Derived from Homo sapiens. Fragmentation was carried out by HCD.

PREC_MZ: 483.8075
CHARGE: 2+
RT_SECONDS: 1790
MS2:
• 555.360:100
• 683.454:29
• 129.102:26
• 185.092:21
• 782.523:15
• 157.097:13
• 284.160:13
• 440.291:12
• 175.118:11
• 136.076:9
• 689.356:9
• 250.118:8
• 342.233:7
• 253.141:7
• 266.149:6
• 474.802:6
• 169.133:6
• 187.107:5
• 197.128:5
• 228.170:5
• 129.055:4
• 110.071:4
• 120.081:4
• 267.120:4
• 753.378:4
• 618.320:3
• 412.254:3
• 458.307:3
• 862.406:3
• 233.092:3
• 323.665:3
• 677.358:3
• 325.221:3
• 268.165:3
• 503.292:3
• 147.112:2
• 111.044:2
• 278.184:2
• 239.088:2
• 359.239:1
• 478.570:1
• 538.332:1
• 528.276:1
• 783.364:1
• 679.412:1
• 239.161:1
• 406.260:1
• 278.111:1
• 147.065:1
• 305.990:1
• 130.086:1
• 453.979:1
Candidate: SPVKPVAIR
Conf.: 0.99
Other candidates: nothing close
Precursor error: -1.8 ppm; Intensity explained: 69%; Cleavages seen: 8 of 8; Precursor neutral mass: 965.600 Da
Assignments: 555.360 y5; 683.454 y6; 185.092 b2; 782.523 y7; 157.097 a2; 284.160 b3; 440.291 y8++; 175.118 y1; 342.233 y6++; 266.149 b3-H2O; 474.802 precursor-H2O++; 169.133 internal-PV-CO; 197.128 internal-PV; 228.170 internal-VK; 412.254 b4; 458.307 y4; 325.221 internal-PVK; 268.165 internal-PVA; 278.184 y5++; 359.239 y3; 538.332 y5-NH3; 679.412 b7